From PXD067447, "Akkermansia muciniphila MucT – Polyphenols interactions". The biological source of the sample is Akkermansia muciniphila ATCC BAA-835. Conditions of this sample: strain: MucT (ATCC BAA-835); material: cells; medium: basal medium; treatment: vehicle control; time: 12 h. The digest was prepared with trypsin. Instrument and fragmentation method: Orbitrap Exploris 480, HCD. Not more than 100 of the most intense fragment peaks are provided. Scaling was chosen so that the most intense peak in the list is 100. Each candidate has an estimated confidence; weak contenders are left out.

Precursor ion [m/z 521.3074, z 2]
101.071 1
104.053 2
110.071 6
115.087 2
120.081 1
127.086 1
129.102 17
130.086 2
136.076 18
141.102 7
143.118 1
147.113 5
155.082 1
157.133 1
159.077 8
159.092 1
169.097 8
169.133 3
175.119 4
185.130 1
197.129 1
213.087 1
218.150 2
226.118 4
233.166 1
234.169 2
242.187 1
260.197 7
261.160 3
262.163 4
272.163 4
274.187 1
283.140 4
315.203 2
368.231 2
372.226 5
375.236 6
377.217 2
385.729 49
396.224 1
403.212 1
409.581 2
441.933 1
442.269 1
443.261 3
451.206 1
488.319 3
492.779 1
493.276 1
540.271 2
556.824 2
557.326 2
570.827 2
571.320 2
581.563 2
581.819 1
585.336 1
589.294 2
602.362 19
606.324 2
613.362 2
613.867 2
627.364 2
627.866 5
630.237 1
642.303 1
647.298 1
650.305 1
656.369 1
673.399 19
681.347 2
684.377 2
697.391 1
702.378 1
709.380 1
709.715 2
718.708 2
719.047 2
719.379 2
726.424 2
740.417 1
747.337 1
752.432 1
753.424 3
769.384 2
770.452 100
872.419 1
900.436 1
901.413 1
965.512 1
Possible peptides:
- TGIPANITVR (99%)
Molecular formula: C45H80N14O14
Calculated monoisotopic mass: 1040.5978 Da
Mass error: +2.3 ppm
Intensity explained: 58%
Bonds covered: 8 of 9
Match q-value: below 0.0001
Source protein: Transketolase central region (Amuc_0886, B2UQI4)
Residues: 103-112
Precursor neutral mass: 1040.600 Da
Order not shown by the fragments: T1-G2
Peak assignments: 141.10 is internal PA-CO | 159.08 is b2 | 169.10 is internal PA | 175.12 is y1 | 272.16 is b3 | 274.19 is y2 | 283.14 is internal PAN | 375.24 is y3 | 377.22 is y7-NH3^2 | 385.73 is y7^2 | 396.22 is internal IPAN | 442.27 is y8^2 | 488.32 is y4 | 585.34 is y5-NH3 | 602.36 is y5 | 656.37 is y6-NH3 | 673.40 is y6 | 753.42 is y7-NH3 | 770.45 is y7